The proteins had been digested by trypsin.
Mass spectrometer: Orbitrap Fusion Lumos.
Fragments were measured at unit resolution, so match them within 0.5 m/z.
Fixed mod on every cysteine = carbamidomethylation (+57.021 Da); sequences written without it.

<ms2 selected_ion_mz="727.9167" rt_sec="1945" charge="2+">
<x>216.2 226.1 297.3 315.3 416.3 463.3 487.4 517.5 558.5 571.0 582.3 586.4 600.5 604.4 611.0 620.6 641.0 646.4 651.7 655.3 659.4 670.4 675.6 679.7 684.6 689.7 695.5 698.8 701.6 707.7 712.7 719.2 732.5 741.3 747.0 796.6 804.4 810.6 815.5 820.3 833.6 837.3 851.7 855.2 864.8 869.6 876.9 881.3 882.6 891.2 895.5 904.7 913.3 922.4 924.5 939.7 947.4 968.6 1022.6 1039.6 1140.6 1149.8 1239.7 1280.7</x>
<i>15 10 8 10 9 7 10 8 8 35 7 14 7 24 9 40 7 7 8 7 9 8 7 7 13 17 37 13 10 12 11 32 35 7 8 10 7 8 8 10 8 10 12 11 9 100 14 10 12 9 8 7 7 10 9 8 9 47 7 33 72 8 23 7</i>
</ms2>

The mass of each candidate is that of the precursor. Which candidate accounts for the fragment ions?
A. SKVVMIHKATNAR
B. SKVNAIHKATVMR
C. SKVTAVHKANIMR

Choice C, SKVTAVHKANIMR. Series b and y, matched ions: 9 for A, 10 for B and 20 for C.

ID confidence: 0.99
Peak annotations:
m/z 604.4: y5
m/z 732.5: y6
m/z 869.6: y7
m/z 968.6: y8
m/z 1039.6: y9
m/z 1140.6: y10
m/z 571.0: y10^2+
m/z 1239.7: y11
m/z 620.6: y11^2+
m/z 684.6: y12^2+
m/z 216.2: b2
m/z 315.3: b3
m/z 416.3: b4
m/z 487.4: b5
m/z 851.7: b8
m/z 1149.8: b11
m/z 1280.7: b12
m/z 641.0: b12^2+
m/z 1022.6: y9-NH3
m/z 675.6: y12-H2O^2+
m/z 297.3: b3-H2O
m/z 833.6: b8-H2O
m/z 904.7: b9-H2O
m/z 558.5: a6
m/z 586.4: b6 or y5-H2O
m/z 719.2: p-H2O^2+